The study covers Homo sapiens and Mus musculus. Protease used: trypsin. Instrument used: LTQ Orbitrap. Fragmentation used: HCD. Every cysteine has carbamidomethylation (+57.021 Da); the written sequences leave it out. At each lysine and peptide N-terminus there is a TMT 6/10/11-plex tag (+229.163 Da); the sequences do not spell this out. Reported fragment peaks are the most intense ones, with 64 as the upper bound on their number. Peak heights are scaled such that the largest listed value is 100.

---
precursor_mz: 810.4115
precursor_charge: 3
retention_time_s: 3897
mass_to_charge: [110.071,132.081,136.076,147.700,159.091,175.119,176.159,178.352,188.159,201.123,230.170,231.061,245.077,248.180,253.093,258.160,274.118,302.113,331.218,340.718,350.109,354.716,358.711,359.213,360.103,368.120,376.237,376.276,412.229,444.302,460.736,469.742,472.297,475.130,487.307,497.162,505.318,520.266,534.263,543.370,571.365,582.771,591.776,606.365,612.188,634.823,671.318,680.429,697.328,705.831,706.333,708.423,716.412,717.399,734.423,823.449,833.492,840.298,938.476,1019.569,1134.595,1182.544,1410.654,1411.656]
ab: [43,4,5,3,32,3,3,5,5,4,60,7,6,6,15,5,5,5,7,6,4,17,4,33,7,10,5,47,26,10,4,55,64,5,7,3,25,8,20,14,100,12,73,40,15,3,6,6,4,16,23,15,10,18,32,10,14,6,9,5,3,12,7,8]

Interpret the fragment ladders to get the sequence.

For precursor m/z 810.4115 and charge 3+: neutral mass 2428.213 Da.

Series: y; read from: C-terminus; start: water plus a proton (19.018):
y1 376.276: +357.258 = K(+229.16)
y2 505.318: +129.042 = E
y3 606.365: +101.047 = T
y4 734.423: +128.058 = Q
y5 833.492: +99.069 = V
y6 1019.569: +186.077 = W
y7 1134.595: +115.026 = D
End of the y ladder to MH+: 1294.62 = unidentified residues

From the N-terminus, the b series, with one proton (1.007) as its origin:
b1 359.213: +358.206 = E with the terminal +229.16
b2 472.297: +113.084 = L/I
b3 571.365: +99.068 = V
b4 708.423: +137.058 = H
b5 823.449: +115.026 = D
b6 938.476: +115.027 = D
b8 1182.544: +244.068 = maybe D + E; order not shown
b10 1410.654: +228.110 = maybe D + L/I, or E + V, or M + P; order not shown

Joining the ladders at b 1182.544 and y 1134.595: 113.09 = L/I

These singly charged ions give only part of the sequence: ELVHDD[244.068 Da]LDWVQTEK. L = Leu or Ile.

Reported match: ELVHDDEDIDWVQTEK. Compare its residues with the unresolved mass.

The gap of 244.068 is ED, calculated 244.070.
Whole peptide: calculated 2428.216 Da, measured 2428.213.

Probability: 0.99
Identified fragments:
m/z 110.07: immonium H
m/z 159.09: immonium W
m/z 230.17: tag ion
m/z 231.06: DD internal
m/z 245.08: DE internal
m/z 253.09: HD internal
m/z 274.12: DW-CO internal
m/z 302.11: DW internal
m/z 331.22: a1
m/z 354.72: b4++
m/z 358.71: y4-H2O++
m/z 359.21: b1
m/z 360.10: DDE internal
m/z 368.12: HDD internal
m/z 376.28: y1
m/z 412.23: b5++
m/z 444.30: a2
m/z 460.74: b6-H2O++
m/z 469.74: b6++
m/z 472.30: b2
m/z 475.13: DDED internal
m/z 487.31: y2-H2O
m/z 497.16: HDDE internal
m/z 505.32: y2
m/z 534.26: b7++
m/z 543.37: a3
m/z 571.37: b3
m/z 582.77: b8-H2O++
m/z 591.78: b8++
m/z 606.37: y3
m/z 680.43: a4
m/z 705.83: b10++
m/z 706.33: b10++ isotope
m/z 708.42: b4
m/z 716.41: y4-H2O
m/z 717.40: y4-NH3
m/z 734.42: y4
m/z 823.45: b5
m/z 833.49: y5
m/z 938.48: b6
m/z 1019.57: y6
m/z 1134.60: y7
m/z 1182.54: b8
m/z 1410.65: b10
m/z 1411.66: b10 isotope